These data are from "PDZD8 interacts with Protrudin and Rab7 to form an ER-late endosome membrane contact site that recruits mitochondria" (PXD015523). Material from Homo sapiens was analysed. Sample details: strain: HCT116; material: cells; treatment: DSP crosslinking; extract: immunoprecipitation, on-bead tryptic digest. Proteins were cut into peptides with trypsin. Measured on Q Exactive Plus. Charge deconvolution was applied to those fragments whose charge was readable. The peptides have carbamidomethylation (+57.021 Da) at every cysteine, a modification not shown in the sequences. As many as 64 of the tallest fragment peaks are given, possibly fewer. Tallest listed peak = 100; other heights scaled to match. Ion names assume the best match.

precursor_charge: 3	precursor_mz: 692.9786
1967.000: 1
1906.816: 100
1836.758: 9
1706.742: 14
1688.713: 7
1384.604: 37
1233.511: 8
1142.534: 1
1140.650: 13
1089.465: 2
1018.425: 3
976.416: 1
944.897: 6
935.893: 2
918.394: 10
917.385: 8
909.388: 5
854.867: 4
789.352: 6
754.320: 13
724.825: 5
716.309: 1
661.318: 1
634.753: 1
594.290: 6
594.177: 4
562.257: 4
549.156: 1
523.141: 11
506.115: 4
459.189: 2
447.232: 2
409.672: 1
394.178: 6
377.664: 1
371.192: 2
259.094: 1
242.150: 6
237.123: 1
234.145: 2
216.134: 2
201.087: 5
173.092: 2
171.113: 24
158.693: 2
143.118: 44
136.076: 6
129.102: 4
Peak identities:
234.145  y2
394.178  y3
594.290  y5
754.320  y6
377.664  y6^2+
917.385  y7
459.189  y7^2+
1018.425  y8
1089.465  y9
1233.511  y11
724.825  y13^2+
789.352  y14^2+
1706.742  y15
918.394  y16^2+
1906.816  y17
171.113  b2
242.150  b3
371.192  b4
716.309  b7
129.102  y1-H2O
216.134  y2-H2O
1688.713  y15-H2O
909.388  y16-H2O^2+
944.897  y17-H2O^2+
1142.534  b12-H2O
143.118  a2
173.092  internal-AT
201.087  internal-AE
259.094  internal-EE
136.076  imm. Y
Peptide matches: {"AVAEEESKGSATYCTVCSK": 0.99}
Formula: C84H137N23O34S2 | Explained intensity: 75% | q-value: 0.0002 | Protein match: Cytoplasmic 60S subunit biogenesis factor ZNF622 (ZNF622, Q969S3) | Residues: 56-74 | Protein's organism: Homo sapiens | Residues the ladder does not order: A1-V2, G9-S10, T15-V16, S18-K19